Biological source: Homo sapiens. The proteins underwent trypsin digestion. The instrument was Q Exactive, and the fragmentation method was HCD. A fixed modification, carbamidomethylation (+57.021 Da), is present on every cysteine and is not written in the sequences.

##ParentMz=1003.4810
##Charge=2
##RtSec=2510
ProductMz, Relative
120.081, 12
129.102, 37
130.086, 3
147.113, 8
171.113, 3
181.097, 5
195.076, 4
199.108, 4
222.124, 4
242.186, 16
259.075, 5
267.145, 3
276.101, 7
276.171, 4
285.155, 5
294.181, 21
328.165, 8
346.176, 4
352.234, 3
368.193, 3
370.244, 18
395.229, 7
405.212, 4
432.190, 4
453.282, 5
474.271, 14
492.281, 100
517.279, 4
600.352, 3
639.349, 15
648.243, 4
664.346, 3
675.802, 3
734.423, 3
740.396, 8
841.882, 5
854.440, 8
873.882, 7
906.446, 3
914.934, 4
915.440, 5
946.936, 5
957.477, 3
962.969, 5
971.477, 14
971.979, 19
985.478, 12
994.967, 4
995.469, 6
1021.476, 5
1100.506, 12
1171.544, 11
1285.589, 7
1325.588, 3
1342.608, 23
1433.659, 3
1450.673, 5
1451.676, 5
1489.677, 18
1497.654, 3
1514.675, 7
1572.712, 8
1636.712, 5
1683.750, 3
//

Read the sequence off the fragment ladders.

The precursor ion (m/z 1003.4810, charge 2+) has a neutral mass of 2004.947 Da.

y series from the C-terminal end, starting value H2O + H+ (19.018):
y1 147.113: +128.095 = K
y2 294.181: +147.068 = F
y3 395.229: +101.048 = T
y4 492.281: +97.052 = P
y5 639.349: +147.068 = F
y6 740.396: +101.047 = T
y7 854.440: +114.044 = N
y8 985.478: +131.038 = M
y9 1100.506: +115.028 = D
y10 1171.544: +71.038 = A
y11 1285.589: +114.045 = N
y12 1342.608: +57.019 = G
y13 1489.677: +147.069 = F
y14 1636.712: +147.035 = M(+15.99)
Interval from the last y ion to the full peptide (MH+): 369.24 = an unassigned stretch

The b series goes from the N-terminus, and its starting value is a proton (1.007):
b2 242.186: +241.179 = a gap that fits K + L/I (order open)
b3 370.244: +128.058 = Q
b4 517.279: +147.035 = M(+15.99)
b5 664.346: +147.067 = F
b(n) 906.446: +242.100 = a gap that fits N + Q (order open)
b(n) 1021.476: +115.030 = D
b(n) 1514.675: +493.199 = an unassigned stretch

That gives <241.179>QM(+15.99)FGNADMNTFPTFK; these steps do not settle the rest.

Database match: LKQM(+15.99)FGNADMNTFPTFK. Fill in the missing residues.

241.179 Da is LK, whose residues add up to 241.179.
Its calculated mass is 2004.944 Da, and the precursor gives 2004.947.

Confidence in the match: 99%
Matched peaks:
ion	m/z
y1	147.113
y2	294.181
y3	395.229
y4	492.281
y5	639.349
y6	740.396
y7	854.440
y8	985.478
y9	1100.506
y10	1171.544
y11	1285.589
y12	1342.608
y13	1489.677
y14	1636.712
y16²⁺	946.936
b2	242.186
b3	370.244
b4	517.279
b5	664.346
b8	906.446
b9	1021.476
b13	1514.675
y1-H2O	129.102
y1-NH3	130.086
y2-H2O	276.171
y4-H2O	474.271
y12-NH3	1325.588
y14-CH4SO	1572.712
y15-H2O²⁺	873.882
y16-CH4SO²⁺	914.934
b3-H2O	352.234
b4-CH4SO	453.282
b5-CH4SO	600.352
b9-CH4SO	957.477
b13-CH4SO	1450.673
b13-NH3	1497.654
p-CH4SO²⁺	971.477
p-NH3²⁺	994.967
int. PT-CO	171.113
int. PT-H2O	181.097
int. PT	199.108
int. QM(+15.99)	276.101
int. TFP-H2O	328.165
int. TFP	346.176
immonium F	120.081
y16-CH4SO²⁺ iso1	915.440
p-CH4SO²⁺ iso1	971.979
p-NH3²⁺ iso1	995.469
b13-CH4SO iso1	1451.676